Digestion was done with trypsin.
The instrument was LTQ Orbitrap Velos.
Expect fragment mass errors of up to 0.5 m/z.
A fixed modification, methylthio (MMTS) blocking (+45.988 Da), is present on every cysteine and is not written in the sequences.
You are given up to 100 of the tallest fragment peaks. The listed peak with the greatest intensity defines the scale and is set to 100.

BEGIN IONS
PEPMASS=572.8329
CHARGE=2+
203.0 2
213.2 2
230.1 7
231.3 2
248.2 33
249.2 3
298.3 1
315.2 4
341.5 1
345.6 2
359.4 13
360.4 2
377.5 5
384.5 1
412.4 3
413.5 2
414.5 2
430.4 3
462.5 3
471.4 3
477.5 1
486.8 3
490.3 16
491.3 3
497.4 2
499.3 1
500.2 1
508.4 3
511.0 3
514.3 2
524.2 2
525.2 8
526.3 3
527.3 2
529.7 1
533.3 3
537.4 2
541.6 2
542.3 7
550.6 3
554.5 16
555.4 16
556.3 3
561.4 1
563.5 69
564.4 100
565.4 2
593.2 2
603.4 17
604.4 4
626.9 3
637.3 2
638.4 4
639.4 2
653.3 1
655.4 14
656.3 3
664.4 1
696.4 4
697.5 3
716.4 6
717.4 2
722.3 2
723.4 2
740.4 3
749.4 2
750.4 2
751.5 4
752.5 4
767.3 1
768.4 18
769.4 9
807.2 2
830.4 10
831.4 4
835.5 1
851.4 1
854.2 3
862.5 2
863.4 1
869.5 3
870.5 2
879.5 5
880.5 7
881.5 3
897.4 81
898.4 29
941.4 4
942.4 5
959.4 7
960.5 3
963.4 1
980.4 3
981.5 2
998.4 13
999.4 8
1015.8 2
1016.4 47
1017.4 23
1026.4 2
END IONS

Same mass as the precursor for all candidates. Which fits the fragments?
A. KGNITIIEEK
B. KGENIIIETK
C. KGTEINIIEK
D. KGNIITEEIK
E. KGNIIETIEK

B (KGENIIIETK).

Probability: 0.99
Peak identities: 897.4 is b8, 563.5 is p-H2O^2+, 1016.4 is y9, 248.2 is y2, 898.4 is b8 isotope, 1017.4 is y9 isotope, 768.4 is b7, 603.4 is y5, 490.3 is y4, 655.4 is b6, 998.4 is b9, 830.4 is y7, 769.4 is b7 isotope, 999.4 is b9 isotope, 525.2 is b5-NH3, 959.4 is y8, 542.3 is b5, 230.1 is y2-H2O, 880.5 is b8-NH3, 716.4 is y6, 879.5 is b8-H2O, 942.4 is y8-NH3, 751.5 is b7-NH3, 638.4 is b6-NH3, 831.4 is y7 isotope, 941.4 is y8-H2O, 315.2 is b3, 604.4 is y5 isotope, 881.5 is b8-NH3 isotope, 960.5 is y8 isotope, 491.3 is y4 isotope, 656.3 is b6 isotope, 526.3 is b5-NH3 isotope, 980.4 is b9-H2O, 637.3 is b6-H2O, 524.2 is b5-H2O, 717.4 is y6 isotope, 639.4 is b6-NH3 isotope